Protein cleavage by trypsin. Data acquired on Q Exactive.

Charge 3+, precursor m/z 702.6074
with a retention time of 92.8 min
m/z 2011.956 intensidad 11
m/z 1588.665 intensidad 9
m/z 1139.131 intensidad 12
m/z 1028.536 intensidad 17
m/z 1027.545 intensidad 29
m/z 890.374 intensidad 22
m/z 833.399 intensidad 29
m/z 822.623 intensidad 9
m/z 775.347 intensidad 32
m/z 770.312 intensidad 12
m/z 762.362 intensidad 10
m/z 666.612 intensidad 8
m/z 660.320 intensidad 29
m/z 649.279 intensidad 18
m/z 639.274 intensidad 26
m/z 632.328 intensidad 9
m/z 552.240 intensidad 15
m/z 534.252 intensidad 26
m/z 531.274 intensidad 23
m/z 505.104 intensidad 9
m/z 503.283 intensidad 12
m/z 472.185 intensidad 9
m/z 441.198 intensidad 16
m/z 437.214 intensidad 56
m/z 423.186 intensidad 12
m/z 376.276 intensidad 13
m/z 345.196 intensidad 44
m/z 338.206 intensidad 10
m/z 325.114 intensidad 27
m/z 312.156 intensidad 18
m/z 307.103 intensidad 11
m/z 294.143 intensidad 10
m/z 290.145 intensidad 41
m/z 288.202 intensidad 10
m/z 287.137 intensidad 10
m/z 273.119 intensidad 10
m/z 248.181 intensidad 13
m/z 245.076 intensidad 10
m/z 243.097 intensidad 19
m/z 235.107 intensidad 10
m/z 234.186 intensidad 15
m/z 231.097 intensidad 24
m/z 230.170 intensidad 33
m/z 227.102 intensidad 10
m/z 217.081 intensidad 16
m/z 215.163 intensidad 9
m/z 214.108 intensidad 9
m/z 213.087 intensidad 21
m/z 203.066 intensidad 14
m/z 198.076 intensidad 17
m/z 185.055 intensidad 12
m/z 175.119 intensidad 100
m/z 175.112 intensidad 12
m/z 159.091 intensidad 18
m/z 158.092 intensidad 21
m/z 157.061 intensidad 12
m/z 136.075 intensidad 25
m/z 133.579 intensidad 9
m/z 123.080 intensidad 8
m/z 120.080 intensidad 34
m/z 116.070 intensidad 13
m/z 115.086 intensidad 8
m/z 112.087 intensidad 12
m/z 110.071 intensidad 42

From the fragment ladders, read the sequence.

Precursor (3+) at m/z 702.6074: neutral mass 2104.800 Da.

y ladder, read from the C-terminal end, beginning with water plus a proton (19.018):
y1 175.119: +156.101 = R
y2 290.145: +115.026 = D
y3 437.214: +147.069 = F
y4 552.240: +115.026 = maybe D
y5 639.274: +87.034 = S
y6 770.312: +131.038 = M
From: last y ion; to: whole peptide (MH+); difference: 1335.50 = an open gap

Take a proton (1.007) as the start and read the b series from the N-terminus:
b1 345.196: +344.189 = D with the terminal +229.16
b2 531.274: +186.078 = W
b3 660.320: +129.046 = E
b4 775.347: +115.027 = D
b5 890.374: +115.027 = D

The complement of y 770.312 lies 446.13 from b 890.374: an open gap

What the steps support is (+229.16)-DWEDD(446.13 Da)MS(115.026 Da)FDR; they leave the rest open.

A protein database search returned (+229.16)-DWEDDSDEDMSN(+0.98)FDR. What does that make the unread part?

446.13 Da is SDED, whose residues add up to 446.129.
115.026 Da is N(+0.98), whose residues add up to 115.027.
The whole peptide comes to 2104.801 Da, against 2104.800 measured.

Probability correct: 99%
Peaks accounted for: [(175.119, "y1+"), (290.145, "y2+"), (437.214, "y3+"), (552.240, "y4+"), (639.274, "y5+"), (770.312, "y6+"), (345.196, "b1+"), (531.274, "b2+"), (660.320, "b3+"), (775.347, "b4+"), (890.374, "b5+"), (158.092, "y1-NH3+"), (273.119, "y2-NH3+"), (503.283, "a2+"), (632.328, "a3+"), (185.055, "int(DS-H2O)"), (203.066, "int(DS)"), (217.081, "int(ED-CO)"), (245.076, "int(ED)"), (112.087, "Imm-R-NH3"), (120.080, "Imm-F"), (159.091, "Imm-W"), (230.170, "intact tag")]